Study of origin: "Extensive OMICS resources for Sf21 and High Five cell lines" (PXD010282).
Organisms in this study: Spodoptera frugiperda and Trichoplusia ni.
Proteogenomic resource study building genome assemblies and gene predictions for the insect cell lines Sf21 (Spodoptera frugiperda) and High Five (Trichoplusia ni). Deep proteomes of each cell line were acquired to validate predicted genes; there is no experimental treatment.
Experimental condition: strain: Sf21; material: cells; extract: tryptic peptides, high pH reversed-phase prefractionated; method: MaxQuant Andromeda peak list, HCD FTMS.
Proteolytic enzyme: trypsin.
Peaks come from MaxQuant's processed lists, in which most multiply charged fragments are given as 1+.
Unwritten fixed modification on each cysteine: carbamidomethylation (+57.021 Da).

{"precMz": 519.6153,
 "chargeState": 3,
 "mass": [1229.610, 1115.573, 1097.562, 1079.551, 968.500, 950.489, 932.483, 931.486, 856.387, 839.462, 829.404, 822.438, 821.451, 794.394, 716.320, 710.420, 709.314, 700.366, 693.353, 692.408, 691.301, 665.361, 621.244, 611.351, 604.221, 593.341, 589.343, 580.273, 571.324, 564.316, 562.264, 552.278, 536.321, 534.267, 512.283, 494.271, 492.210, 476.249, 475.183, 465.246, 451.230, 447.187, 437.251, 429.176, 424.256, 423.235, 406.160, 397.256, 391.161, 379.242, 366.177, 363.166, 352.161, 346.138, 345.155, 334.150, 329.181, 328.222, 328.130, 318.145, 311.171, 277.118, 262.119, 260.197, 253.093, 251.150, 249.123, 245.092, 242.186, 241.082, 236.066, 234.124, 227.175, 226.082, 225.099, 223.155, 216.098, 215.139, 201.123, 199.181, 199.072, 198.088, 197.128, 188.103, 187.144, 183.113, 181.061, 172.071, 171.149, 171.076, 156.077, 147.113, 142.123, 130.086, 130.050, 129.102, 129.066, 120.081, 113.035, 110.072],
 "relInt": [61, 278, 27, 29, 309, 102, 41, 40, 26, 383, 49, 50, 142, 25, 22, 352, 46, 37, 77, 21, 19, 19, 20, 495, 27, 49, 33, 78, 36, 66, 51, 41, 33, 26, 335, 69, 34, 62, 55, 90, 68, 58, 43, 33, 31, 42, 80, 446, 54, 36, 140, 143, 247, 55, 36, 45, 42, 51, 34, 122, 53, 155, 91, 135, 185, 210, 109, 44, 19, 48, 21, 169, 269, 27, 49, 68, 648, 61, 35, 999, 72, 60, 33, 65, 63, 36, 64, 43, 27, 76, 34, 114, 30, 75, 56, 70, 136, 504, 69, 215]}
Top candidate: LLTNFEEVVDHLK
Match confidence: confident
Monoisotopic mass: 1555.8246 Da
Mass error: -0.3 ppm
Share of listed intensity explained: 81%
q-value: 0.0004
Precursor neutral mass: 1555.824 Da
Peak identities: 110.072 Imm-H, 120.081 Imm-F, 129.102 y1-H2O, 130.086 y1-NH3, 147.113 y1, 187.144 internal LT-CO, 188.103 internal TN-CO, 197.128 internal LT-H2O, 198.088 internal TN-H2O, 199.181 a2, 215.139 internal LT, 216.098 internal TN, 223.155 internal HL-CO, 225.099 internal DH-CO, 227.175 b2, 234.124 internal NF-CO, 242.186 y2-H2O, 249.123 internal FE-CO, 251.150 internal HL, 253.093 internal DH, 260.197 y2, 262.119 internal NF, 277.118 internal FE, 311.171 internal LTN-H2O, 328.222 b3, 329.181 internal LTN, 345.155 internal TNF-H2O, 352.161 internal VDH, 363.166 internal TNF, 366.177 internal DHL, 391.161 internal NFE, 397.256 y3, 406.160 internal FEE, 424.256 b4-H2O, 451.230 internal VVDH, 465.246 internal VDHL, 476.249 internal LTNF, 492.210 internal TNFE, 494.271 y4-H2O, 512.283 y4, 571.324 b5-H2O, 593.341 y5-H2O, 611.351 y5, 692.408 y6-H2O, 700.366 b6-H2O, 710.420 y6, 821.451 y7-H2O, 822.438 y7-NH3, 829.404 b7-H2O, 839.462 y7, 950.489 y8-H2O, 968.500 y8, 1097.562 y9-H2O, 1115.573 y9, 1229.610 y10